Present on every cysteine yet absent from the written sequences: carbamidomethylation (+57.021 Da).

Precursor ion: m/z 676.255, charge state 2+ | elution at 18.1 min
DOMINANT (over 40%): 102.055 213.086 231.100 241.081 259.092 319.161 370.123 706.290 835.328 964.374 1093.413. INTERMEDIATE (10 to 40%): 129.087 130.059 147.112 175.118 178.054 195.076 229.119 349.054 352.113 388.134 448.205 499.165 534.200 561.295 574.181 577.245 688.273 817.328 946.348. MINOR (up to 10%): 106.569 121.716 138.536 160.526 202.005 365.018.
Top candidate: EEEEEEEEGDK
Posterior probability: 0.99
Modified residues: none; Matched intensity: 71%; Bonds covered: 8 of 10; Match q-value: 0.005; Measured neutral mass: 1350.495 Da; Stretches of unproven order: G9-D10
Ions assigned: 147.112 y1 +K | 319.161 y3 +GD | 448.205 y4 +E | 577.245 y5 +E | 706.290 y6 +E | 835.328 y7 +E | 964.374 y8 +E | 1093.413 y9 +E | 259.092 b2 +EE | 388.134 b3 +E | 688.273 y6-H2O | 817.328 y7-H2O | 241.081 b2-H2O | 370.123 b3-H2O | 499.165 b4-H2O | 102.055 a1 | 231.100 a2

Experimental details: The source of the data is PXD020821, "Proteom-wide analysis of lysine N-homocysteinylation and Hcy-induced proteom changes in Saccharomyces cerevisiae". Digestion of the proteins employed trypsin. These spectra were measured on Q Exactive.